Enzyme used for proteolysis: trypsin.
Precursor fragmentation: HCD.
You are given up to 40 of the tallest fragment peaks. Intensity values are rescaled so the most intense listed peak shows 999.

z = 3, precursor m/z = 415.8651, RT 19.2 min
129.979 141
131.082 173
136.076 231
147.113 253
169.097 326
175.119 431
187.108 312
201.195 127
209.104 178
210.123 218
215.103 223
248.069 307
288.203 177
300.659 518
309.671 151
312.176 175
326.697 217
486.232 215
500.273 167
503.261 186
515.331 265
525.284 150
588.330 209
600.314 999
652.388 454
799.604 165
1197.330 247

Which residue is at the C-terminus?
Arginine, R.

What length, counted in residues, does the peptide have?
The peptide is 10 residues long.

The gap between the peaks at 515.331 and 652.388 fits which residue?
That is a gap of 137.057, so it matches histidine (H) (residue mass 137.059).

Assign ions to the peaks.
y1+ 175.119, b2+ 248.069, y2+ 288.203, y5++ 326.697, y4+ 515.331, y5+ 652.388

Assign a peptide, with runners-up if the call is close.
SC[Carbamidomethyl]SC[Carbamidomethyl]VHNIIR
Estimated probability: 99%